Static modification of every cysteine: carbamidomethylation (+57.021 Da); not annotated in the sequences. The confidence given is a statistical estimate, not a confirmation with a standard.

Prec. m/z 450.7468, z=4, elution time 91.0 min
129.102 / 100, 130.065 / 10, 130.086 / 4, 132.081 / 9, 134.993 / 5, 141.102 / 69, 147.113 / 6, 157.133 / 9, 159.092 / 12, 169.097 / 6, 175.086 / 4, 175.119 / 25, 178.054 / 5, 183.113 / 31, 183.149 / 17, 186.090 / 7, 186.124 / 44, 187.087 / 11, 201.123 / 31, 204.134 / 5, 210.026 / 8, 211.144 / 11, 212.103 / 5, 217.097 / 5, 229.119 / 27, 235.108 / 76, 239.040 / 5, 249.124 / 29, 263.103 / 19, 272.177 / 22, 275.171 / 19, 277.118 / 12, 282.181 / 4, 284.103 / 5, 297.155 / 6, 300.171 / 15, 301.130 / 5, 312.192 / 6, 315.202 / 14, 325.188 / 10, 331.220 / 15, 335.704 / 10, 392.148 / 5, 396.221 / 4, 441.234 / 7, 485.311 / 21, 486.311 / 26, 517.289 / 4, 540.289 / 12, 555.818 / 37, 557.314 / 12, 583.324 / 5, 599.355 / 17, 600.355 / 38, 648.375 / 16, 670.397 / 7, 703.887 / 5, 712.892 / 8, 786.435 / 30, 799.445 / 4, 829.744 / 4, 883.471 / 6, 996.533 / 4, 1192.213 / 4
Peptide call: LDFEGKPLTELPERR, probability 0.99
Molecular formula: C80H130N22O25; Calculated monoisotopic mass: 1798.9577 Da; Matched intensity: 25%; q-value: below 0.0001; Observed mass: 1798.958 Da; Stretches of unproven order: L1-D2, G5-K6, P7-T9, P12-E13
Peak labels:
129.102 / 100 n/a, 130.065 / 10 n/a, 130.086 / 4 n/a, 132.081 / 9 n/a, 134.993 / 5 n/a, 141.102 / 69 n/a, 147.113 / 6 n/a, 157.133 / 9 n/a, 159.092 / 12 n/a, 169.097 / 6 n/a, 175.086 / 4 n/a, 175.119 / 25 y1, 178.054 / 5 n/a, 183.113 / 31 n/a, 183.149 / 17 n/a, 186.090 / 7 n/a, 186.124 / 44 n/a, 187.087 / 11 n/a, 201.123 / 31 a2, 204.134 / 5 n/a, 210.026 / 8 n/a, 211.144 / 11 n/a, 212.103 / 5 n/a, 217.097 / 5 n/a, 229.119 / 27 b2, 235.108 / 76 n/a, 239.040 / 5 n/a, 249.124 / 29 n/a, 263.103 / 19 n/a, 272.177 / 22 n/a, 275.171 / 19 n/a, 277.118 / 12 n/a, 282.181 / 4 n/a, 284.103 / 5 n/a, 297.155 / 6 n/a, 300.171 / 15 n/a, 301.130 / 5 n/a, 312.192 / 6 int. PLT, 315.202 / 14 n/a, 325.188 / 10 n/a, 331.220 / 15 y2, 335.704 / 10 y5^2, 392.148 / 5 int. DFE, 396.221 / 4 n/a, 441.234 / 7 int. PLTE, 485.311 / 21 n/a, 486.311 / 26 n/a, 517.289 / 4 n/a, 540.289 / 12 y4-NH3, 555.818 / 37 y9^2, 557.314 / 12 y4, 583.324 / 5 n/a, 599.355 / 17 n/a, 600.355 / 38 n/a, 648.375 / 16 y11^2, 670.397 / 7 y5, 703.887 / 5 y12-H2O^2, 712.892 / 8 y12^2, 786.435 / 30 y13^2, 799.445 / 4 y6, 829.744 / 4 n/a, 883.471 / 6 n/a, 996.533 / 4 n/a, 1192.213 / 4 n/a

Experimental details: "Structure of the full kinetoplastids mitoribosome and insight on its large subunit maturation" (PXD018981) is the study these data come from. Organisms in this study: Leishmania tarentolae and Trypanosoma cruzi cruzi. The peptides come from proteins digested with trypsin. The instrument in this experiment was Q Exactive.